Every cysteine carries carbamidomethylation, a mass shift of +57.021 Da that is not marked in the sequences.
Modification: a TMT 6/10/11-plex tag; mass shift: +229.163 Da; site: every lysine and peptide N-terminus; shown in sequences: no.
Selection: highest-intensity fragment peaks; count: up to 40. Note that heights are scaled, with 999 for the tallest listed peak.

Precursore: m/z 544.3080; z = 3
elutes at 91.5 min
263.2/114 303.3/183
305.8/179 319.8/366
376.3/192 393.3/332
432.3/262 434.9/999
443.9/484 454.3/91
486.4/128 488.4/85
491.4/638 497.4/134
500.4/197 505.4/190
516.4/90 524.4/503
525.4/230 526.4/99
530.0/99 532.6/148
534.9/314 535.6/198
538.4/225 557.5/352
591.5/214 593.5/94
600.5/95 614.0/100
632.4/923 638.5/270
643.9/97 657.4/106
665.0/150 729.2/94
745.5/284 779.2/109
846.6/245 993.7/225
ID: SHAIFTISLEQR
Chance of being right: 75%
Other candidates: SHAIFTISIEQR (20%)
Measured neutral mass: 1629.902 Da
Matched peaks, taking the likeliest candidate:
303.3: y2
432.3: y3
632.4: y5
745.5: y6
846.6: y7
993.7: y8
454.3: b2
263.2: b3++
638.5: b4
319.8: b4++
393.3: b5++
443.9: b6++
500.4: b7++
600.5: b9++
665.0: b10++
729.2: b11++
488.4: y8-H2O++
434.9: b6-H2O++
491.4: b7-H2O++
534.9: b8-H2O++
591.5: b9-H2O++
497.4: a3 or y8++
538.4: precursor-H2O+++

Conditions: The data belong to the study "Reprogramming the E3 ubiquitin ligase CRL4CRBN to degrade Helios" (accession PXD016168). Sample source (organism): Homo sapiens. Sample details: run type: fraction series; strain: Jurkat; material: cells; health: T-cell acute lymphoblastic leukemia cell line; time: 4 hours; tmt channels: vehicle (DMSO) x3, ALV1 1 µM, ALV2 1 µM; fraction: 18. Digestion of the proteins employed trypsin. MS/MS on Orbitrap Fusion Lumos, fragmentation by CID. Fragment m/z values are accurate only to about 0.5.